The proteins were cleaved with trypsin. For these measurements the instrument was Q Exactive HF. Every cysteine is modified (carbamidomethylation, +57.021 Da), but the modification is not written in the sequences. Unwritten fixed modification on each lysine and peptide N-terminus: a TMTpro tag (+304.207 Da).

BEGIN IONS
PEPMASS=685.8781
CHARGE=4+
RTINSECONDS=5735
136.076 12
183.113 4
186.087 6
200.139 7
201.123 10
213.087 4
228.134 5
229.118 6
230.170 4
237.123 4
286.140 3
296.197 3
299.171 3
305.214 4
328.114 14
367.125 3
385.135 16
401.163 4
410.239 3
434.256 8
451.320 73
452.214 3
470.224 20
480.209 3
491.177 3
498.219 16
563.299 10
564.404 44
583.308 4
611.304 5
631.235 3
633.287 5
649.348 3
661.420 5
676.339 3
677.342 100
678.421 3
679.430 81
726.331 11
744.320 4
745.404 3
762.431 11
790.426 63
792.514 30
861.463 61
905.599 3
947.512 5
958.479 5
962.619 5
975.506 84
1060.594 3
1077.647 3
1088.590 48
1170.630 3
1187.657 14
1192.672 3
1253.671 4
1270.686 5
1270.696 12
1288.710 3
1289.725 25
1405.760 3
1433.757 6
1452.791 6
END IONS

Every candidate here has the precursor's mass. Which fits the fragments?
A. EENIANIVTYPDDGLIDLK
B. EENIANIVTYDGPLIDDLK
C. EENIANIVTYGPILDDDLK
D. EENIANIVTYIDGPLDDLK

EENIANIVTYPDDGLIDLK, candidate A.

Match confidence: near certain, 99%
Assignments: 136.08: Y immonium, 183.11: int(VT-18), 186.09: int(AN), 200.14: int(NI-28), 201.12: int(VT), 213.09: int(PD), 228.13: int(NI), 229.12: int(ID), 286.14: int(DGL), 299.17: int(NIA), 305.21: whole tag, 328.11: int(PDD), 385.14: int(PDDG), 434.26: b1, 451.32: y1, 491.18: int(YPDD), 498.22: int(PDDGL), 563.30: b2, 564.40: y2, 611.30: int(PDDGLI), 649.35: a3, 661.42: y3-18, 677.34: b3, 679.43: y3, 762.43: a4, 790.43: b4, 792.51: y4, 861.46: b5, 905.60: y5, 947.51: a6, 958.48: b6-17, 962.62: y6, 975.51: b6, 1060.59: a7, 1077.65: y7, 1088.59: b7, 1170.63: b8-17, 1187.66: b8, 1192.67: y8, 1270.70: b9-18, 1288.71: b9, 1289.73: y9, 1433.76: b10-18, 1452.79: y10